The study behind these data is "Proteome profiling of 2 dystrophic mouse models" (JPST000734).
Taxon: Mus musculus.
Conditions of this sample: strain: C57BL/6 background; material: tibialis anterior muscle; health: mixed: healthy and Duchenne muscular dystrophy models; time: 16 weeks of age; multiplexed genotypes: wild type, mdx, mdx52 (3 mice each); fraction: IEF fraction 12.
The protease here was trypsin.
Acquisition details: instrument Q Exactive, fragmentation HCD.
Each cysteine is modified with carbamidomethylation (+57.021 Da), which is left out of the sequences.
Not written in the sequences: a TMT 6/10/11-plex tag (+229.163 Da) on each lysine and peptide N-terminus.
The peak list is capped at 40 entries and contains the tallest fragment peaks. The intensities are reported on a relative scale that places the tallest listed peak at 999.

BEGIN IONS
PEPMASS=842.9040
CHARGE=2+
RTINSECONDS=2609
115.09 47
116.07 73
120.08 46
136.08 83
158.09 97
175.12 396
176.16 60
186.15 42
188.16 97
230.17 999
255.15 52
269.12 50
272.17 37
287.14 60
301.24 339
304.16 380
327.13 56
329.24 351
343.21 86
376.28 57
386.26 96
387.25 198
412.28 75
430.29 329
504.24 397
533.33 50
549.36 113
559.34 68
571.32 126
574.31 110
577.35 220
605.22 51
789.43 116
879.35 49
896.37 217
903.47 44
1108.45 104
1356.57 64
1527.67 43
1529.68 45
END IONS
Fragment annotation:
- y1, 175.12
- y2, 304.16
- y4, 504.24
- y7, 896.37
- y9, 1108.45
- y11, 1356.57
- b1, 329.24
- b2, 430.29
- b3, 577.35
- b5, 789.43
- b6, 903.47
- y1-NH3, 158.09
- y2-NH3, 287.14
- y7-NH3, 879.35
- b2-H2O, 412.28
- b3-H2O, 559.34
- a1, 301.24
- a3, 549.36
- internal-PDN, 327.13
- internal-PDNYD, 605.22
- immonium F, 120.08
- immonium Y, 136.08
- cleaved tag, 230.17
Ranking:
1. VTFPDNYDAEER, almost certain
Modified residues: only the fixed ones
Chemical formula: C71[13C]4H110N17[15N]O26
Calculated mass: 1683.7943 Da
Share of listed intensity explained: 79%
Bonds covered: 8 of 11
From protein: Inactive ADP-ribosyltransferase ARH2 (Adprhl1, Q8BGK2)
Protein's organism: Mus musculus
Observed mass: 1683.793 Da
Order not shown by the fragments: P4-D5, Y7-D8, A9-E10